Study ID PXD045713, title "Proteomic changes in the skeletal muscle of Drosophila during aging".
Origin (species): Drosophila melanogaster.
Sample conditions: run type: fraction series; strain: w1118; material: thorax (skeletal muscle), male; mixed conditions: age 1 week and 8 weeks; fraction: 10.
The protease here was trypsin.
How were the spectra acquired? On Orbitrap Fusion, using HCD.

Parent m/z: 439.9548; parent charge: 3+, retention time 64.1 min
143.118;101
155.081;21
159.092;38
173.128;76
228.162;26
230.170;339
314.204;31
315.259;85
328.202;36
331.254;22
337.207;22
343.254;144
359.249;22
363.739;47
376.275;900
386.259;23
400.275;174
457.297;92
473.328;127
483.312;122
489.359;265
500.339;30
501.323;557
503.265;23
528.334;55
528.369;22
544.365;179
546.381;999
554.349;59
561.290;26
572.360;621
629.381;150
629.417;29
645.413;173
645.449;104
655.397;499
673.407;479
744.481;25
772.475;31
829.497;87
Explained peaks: {"230.170": "whole tag", "315.259": "a1", "343.254": "b1", "359.249": "y1-NH3", "376.275": "y1", "400.275": "b2", "473.328": "a3", "483.312": "b3-H2O", "489.359": "y2", "501.323": "b3", "528.369": "y3-H2O", "544.365": "a4", "546.381": "y3", "554.349": "b4-H2O", "572.360": "b4", "645.413": "a5", "645.449": "y4", "655.397": "b5-H2O", "673.407": "b5", "744.481": "a6", "772.475": "b6", "829.497": "b7"}
Interpretation: (+229.16)-LGTATVGLK(+229.16)
Confidence: high
Modified residues: a TMT 6/10/11-plex tag on the N-terminus and a TMT 6/10/11-plex tag on K9
Calculated mass: 1316.8433 Da
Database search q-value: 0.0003
Protein: Proteasome subunit alpha type-1 (Prosalpha6, P12881)
Position in protein: 31-39
Taxon: Drosophila melanogaster